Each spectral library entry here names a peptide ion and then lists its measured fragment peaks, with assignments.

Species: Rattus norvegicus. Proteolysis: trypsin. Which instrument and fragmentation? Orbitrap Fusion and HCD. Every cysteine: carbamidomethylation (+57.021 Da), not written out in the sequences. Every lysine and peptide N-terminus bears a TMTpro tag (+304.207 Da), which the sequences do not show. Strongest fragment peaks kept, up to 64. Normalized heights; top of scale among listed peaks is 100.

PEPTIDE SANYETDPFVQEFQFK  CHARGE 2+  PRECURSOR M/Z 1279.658
120.081	11	immonium F
136.076	4	immonium Y
138.055	6	?
173.149	5	?
173.500	21	?
178.166	5	?
185.092	5	?
217.134	12	internal PF-CO
228.134	6	internal VQ
230.170	43	?
232.177	8	?
233.180	16	?
245.128	14	internal PF
248.194	4	?
258.108	7	internal QE
276.134	7	internal FQ
304.211	4	?
305.214	50	whole tag
344.197	10	internal PFV
357.177	5	internal VQE
360.155	8	internal DPF
364.251	14	a1
374.236	7	?
388.288	13	?
392.246	48	b1
405.176	7	internal QEF
405.214	4	?
406.262	4	?
418.298	6	?
420.241	7	?
435.288	12	a2
451.320	89	y1
463.283	30	b2
472.255	14	internal PFVQ
491.279	6	?
548.373	6	?
549.331	9	a3
577.326	65	b3
598.388	74	y2
601.298	7	internal PFVQE
709.421	12	y3-NH3
712.395	23	a4
726.446	32	y3
740.389	34	b4
748.365	5	internal PFVQEF
841.436	8	a5
869.432	37	b5
873.514	30	y4
915.017	17	?
970.479	24	b6
984.549	4	y5-H2O
1002.557	20	y5
1067.494	10	b7-H2O
1068.484	9	b7-NH3
1084.503	5	?
1085.506	100	b7
1112.603	4	y6-H2O
1113.592	8	y6-NH3
1130.616	19	y6
1229.685	7	y7
1301.629	4	a9
1329.625	13	b9
1428.697	9	b10
1473.807	28	y9
Estimated probability: 99%

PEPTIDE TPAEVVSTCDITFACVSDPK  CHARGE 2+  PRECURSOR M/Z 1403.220
138.055	4	?
168.065	2	?
173.499	15	?
190.976	2	?
204.086	4	?
230.170	12	?
232.177	2	?
233.180	6	?
290.183	2	?
298.139	5	internal PAE
305.214	17	whole tag
334.241	2	?
362.236	14	?
369.213	3	?
378.267	8	a1
388.287	9	?
397.208	9	internal PAEV
406.262	41	b1
420.241	9	?
447.324	4	?
451.320	17	y1
475.319	10	a2
496.275	2	internal PAEVV
533.325	8	?
538.351	17	?
546.356	3	a3
547.369	7	?
548.372	100	y2
560.126	2	?
574.351	7	b3
574.388	9	?
646.409	9	?
651.436	5	?
663.400	3	y3
689.414	13	?
703.393	19	b4
717.445	5	?
750.431	6	y4
774.467	4	a5
780.479	6	?
802.462	12	b5
817.473	5	?
846.489	3	?
849.496	3	y5
901.529	14	b6
904.505	3	?
927.544	5	?
935.009	2	?
946.323	2	?
975.529	11	?
988.563	4	b7
998.581	3	?
1009.531	3	y6
1032.557	6	?
1066.600	2	?
1076.576	6	?
1127.621	3	?
1137.381	2	?
1227.636	2	y8
1231.652	3	?
1316.686	2	?
1325.199	10	?
1364.664	3	b10
1620.476	2	?
Estimated probability: 99%

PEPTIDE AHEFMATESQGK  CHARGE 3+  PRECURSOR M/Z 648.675
120.081	6	immonium F
173.501	6	?
175.119	3	?
203.102	2	internal TE-CO
216.098	3	internal SQ
226.163	2	y1++
230.170	8	?
231.097	4	internal TE
232.177	2	?
233.180	3	?
243.161	7	?
257.159	31	b2++
267.108	2	internal HE
286.122	2	?
305.214	10	whole tag
307.683	12	?
309.698	4	?
321.178	4	?
321.209	3	?
321.680	100	b3++
322.241	2	?
323.225	3	?
348.257	4	a1
372.211	6	?
376.251	17	b1
381.217	22	?
386.209	3	b4-H2O++
388.288	3	?
394.713	3	?
395.214	80	b4++
420.241	8	?
432.220	2	?
446.737	7	?
451.320	15	y1
460.734	18	b5++
485.315	4	a2
496.253	11	b6++
507.339	2	?
508.341	36	y2
509.304	6	?
513.310	20	b2
522.356	3	?
533.263	3	?
533.325	3	?
537.771	12	b7-H2O++
548.299	4	?
553.268	23	?
614.357	3	a3
619.336	5	?
619.373	6	y3-NH3
636.400	8	y3
642.352	22	b3
722.471	2	?
723.431	12	y4
761.426	3	a4
789.420	9	b4
834.462	2	y5-H2O
852.474	5	y5
920.461	5	b5
953.521	2	y6
991.497	2	b6
1137.657	2	?
1141.673	2	?
1142.678	2	?
Estimated probability: 99%

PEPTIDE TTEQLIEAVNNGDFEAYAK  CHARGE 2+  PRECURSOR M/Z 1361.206
120.081	4	immonium F
138.055	9	?
173.150	5	?
173.500	65	?
204.087	5	?
230.170	34	?
233.180	20	?
305.214	37	whole tag
323.225	6	?
359.156	5	internal TEQ
362.236	6	?
378.266	6	a1
388.288	14	?
406.262	36	b1
434.257	23	?
451.320	100	y1
507.310	16	b2
522.357	55	y2
547.341	13	?
550.388	11	?
564.405	5	?
590.329	9	?
608.357	9	a3
618.343	4	b3-H2O
636.352	40	b3
653.377	8	?
660.425	20	?
665.451	4	?
685.420	25	y3
689.396	7	?
697.458	5	?
736.416	11	a4
746.401	4	b4-H2O
756.457	21	y4
759.492	10	?
764.410	77	b4
788.466	6	?
798.504	5	?
834.488	4	?
849.500	16	a5
877.494	66	b5
885.499	8	y5
889.512	5	?
931.541	8	?
962.581	5	a6
990.577	35	b6
1030.608	6	?
1032.566	13	y6
1107.617	4	?
1108.620	4	?
1119.619	28	b7
1159.667	9	?
1160.671	9	?
1190.656	15	b8
1191.660	19	b8 M+1
1199.188	4	?
1200.188	5	?
1204.615	10	y8
1275.704	5	?
1289.721	6	b9
1290.731	7	b9 M+1
1403.764	9	b10
1432.703	7	y10
1433.695	7	y10 M+1
Estimated probability: 90%